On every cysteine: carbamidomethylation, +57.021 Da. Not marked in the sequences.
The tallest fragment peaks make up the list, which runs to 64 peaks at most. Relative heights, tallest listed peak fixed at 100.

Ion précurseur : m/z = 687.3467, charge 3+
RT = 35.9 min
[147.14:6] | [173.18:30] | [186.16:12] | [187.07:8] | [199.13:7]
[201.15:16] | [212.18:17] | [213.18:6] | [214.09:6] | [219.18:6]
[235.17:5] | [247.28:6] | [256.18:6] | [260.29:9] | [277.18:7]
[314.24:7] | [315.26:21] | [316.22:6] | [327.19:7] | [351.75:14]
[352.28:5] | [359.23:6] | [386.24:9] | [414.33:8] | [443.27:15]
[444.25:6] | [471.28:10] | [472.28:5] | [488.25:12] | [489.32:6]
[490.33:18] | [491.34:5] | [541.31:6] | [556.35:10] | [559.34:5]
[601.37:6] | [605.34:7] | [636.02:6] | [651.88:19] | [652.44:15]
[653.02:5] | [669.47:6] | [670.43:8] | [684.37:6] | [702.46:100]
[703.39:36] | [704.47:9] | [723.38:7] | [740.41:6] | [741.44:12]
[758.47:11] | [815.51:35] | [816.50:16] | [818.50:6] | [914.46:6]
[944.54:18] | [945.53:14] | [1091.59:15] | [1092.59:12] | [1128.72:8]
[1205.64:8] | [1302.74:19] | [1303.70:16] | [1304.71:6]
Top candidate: SLNVGDTAPNFELPDTELK
Estimated confidence: almost certain
Other contenders: n/a
Precursor error: +3.5 ppm
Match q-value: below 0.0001
Source protein: Alkyl hydroperoxide reductase/ Thiol specific antioxidant/ Mal allergen (Nmar_0275, A9A343)
Protein positions: 2-20
Precursor neutral mass: 2059.018 Da
Peak annotations: 147.14 = y1 | 173.18 = a2 | 201.15 = b2 | 260.29 = y2 | 315.26 = b3 | 351.75 = y6++ | 386.24 = a4 | 414.33 = b4 | 443.27 = a5 | 471.28 = b5 | 490.33 = y4 | 491.34 = y4 iso1 | 605.34 = y5 | 651.88 = y11++ | 669.47 = b7-H2O | 670.43 = b7-NH3 | 684.37 = y6-H2O | 702.46 = y6 | 703.39 = y6 iso1 | 740.41 = b8-H2O | 741.44 = b8-NH3 | 758.47 = b8 | 815.51 = y7 | 816.50 = y7 iso1 | 944.54 = y8 | 945.53 = y8 iso1 | 1091.59 = y9 | 1092.59 = y9 iso1 | 1205.64 = y10 | 1302.74 = y11 | 1303.70 = y11 iso1

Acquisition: The sample analysed here came from Nitrosopumilus maritimus SCM1. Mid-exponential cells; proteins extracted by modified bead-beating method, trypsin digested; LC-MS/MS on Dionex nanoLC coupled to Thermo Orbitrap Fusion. Sample details: strain: SCM1; material: whole cells; medium: trace metal clean medium with 1 mM ammonia. Digestion enzyme: trypsin. Analysis was carried out on Orbitrap Fusion. Fragments were measured at unit resolution, so match them within 0.5 m/z.